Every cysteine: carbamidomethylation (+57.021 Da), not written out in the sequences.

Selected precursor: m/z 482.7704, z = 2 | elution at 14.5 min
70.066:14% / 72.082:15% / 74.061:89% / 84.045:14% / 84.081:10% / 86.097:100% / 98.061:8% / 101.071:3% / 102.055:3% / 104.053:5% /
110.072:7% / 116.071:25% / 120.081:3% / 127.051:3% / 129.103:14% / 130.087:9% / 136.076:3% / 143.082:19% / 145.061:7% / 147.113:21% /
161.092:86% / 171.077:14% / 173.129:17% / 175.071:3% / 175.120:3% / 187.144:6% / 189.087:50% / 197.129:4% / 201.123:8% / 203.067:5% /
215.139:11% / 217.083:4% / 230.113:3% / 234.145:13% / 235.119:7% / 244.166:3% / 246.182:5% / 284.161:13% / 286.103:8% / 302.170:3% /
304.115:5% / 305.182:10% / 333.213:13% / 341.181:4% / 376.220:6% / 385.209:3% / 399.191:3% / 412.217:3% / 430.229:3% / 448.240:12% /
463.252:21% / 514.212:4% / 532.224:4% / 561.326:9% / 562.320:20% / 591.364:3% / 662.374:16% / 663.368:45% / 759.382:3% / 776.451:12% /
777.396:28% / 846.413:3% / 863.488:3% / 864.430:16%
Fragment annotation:
y1 +K	147.113
y2 +S	234.145
y3 +A	305.182
y4 +A	376.220
y5 +S	463.252
y6 +V	562.320
y7 +T	663.368
y8 +I	776.451
y9 +S	863.488
b2 +TS	189.087
b3 +I	302.170
y1-H2O	129.103
y1-NH3	130.087
b2-H2O	171.077
b3-H2O	284.161
b4-H2O	385.209
a1	74.061
a2	161.092
internal AA	143.082
internal SI-CO	173.129
internal IT-CO	187.144
internal IT-H2O	197.129
internal SI	201.123
internal IT	215.139
internal SAA	230.113
V immonium	72.082
K-NH3 immonium	84.081
L/I immonium	86.097
Best hit: TSITVSAASK
Probability correct: 0.99
Elemental formula: C40H73N11O16; Monoisotopic mass: 963.5237 Da; Error: +2.7 ppm; Residues the ladder does not order: none
Apparently also in the isolation window: TSDTLDSVK (2+), giving y2 246.182, b3 304.115, y3 333.213, y4 448.240, y5 561.326, y6 662.374, y7 777.396, y8 864.430

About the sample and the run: The enzyme used for digestion was trypsin. The fragments were produced by HCD.